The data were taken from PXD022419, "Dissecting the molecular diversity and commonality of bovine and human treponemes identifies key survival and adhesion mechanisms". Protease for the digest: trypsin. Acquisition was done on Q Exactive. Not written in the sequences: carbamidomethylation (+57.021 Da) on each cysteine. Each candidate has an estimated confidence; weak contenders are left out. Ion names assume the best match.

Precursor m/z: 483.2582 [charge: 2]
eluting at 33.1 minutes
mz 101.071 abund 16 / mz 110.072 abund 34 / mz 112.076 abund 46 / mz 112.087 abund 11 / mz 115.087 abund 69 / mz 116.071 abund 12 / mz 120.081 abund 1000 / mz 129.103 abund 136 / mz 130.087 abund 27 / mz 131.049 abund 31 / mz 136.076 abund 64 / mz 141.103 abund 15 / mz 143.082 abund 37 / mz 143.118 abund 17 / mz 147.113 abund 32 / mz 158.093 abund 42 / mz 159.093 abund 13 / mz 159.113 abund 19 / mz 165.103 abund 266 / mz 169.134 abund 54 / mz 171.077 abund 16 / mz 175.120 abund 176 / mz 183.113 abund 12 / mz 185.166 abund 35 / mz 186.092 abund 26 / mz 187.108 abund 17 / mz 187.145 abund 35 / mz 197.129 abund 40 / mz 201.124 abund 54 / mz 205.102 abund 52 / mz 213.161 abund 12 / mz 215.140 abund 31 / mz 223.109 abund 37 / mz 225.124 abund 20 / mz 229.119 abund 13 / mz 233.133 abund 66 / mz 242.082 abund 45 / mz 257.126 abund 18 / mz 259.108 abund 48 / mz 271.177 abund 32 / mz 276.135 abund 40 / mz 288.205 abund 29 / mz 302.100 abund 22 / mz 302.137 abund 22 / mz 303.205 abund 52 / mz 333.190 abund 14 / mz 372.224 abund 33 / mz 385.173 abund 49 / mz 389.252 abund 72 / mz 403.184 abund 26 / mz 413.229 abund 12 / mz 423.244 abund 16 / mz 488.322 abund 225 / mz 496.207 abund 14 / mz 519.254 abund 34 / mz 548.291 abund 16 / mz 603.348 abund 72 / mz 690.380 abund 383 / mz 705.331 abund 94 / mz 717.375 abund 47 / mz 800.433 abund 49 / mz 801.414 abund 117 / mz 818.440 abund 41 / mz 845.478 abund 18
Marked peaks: y1 at 175.120, y2 at 288.205, y3 at 389.252, y4 at 488.322, y5 at 603.348, y6 at 690.380, y7 at 818.440, b2 at 276.135, y1-NH3 at 158.093, y2-NH3 at 271.177, y3-NH3 at 372.224, y7-H2O at 800.433, y7-NH3 at 801.414, b2-NH3 at 259.108, int VT-H2O at 183.113, int TI-CO at 187.145, int TI-H2O at 197.129, int VT at 201.124, int TI at 215.140, int SDV at 302.137, int SDVT at 403.184, imm. Q at 101.071, imm. R-NH3 at 112.087, imm. F at 120.081
Assignment: FQSDVTIR (prob. 99%)
Monoisotopic mass: 964.4978 Da
Precursor error: +4.2 ppm
Intensity explained: 62%
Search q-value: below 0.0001
Measured neutral mass: 964.502 Da